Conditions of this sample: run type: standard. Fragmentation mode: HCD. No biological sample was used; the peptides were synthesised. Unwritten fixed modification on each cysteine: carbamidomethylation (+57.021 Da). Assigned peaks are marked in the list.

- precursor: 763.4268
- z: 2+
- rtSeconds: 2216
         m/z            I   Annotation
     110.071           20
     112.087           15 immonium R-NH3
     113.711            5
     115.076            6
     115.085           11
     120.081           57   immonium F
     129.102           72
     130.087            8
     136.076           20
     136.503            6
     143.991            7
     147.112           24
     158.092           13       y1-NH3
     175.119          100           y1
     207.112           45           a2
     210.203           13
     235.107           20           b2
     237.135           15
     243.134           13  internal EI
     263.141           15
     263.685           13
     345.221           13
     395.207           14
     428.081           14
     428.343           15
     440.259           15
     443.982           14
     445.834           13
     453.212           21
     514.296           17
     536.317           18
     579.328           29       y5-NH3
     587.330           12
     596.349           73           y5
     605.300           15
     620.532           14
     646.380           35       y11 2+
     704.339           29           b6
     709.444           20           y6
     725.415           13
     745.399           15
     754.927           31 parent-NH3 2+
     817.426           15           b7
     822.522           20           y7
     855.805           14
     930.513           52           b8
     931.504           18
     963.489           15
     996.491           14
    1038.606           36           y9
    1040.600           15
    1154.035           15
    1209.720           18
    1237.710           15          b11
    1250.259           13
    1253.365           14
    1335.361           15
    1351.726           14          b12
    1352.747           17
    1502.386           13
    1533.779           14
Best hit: SFPRSEILPPINR 0.99
Calculated monoisotopic mass: 1524.8413 Da | Mass error: -1.5 ppm | Cleavages seen: 7 of 12 | Order not shown by the fragments: S1-F2, P3-R4, S5-E6, P9-I11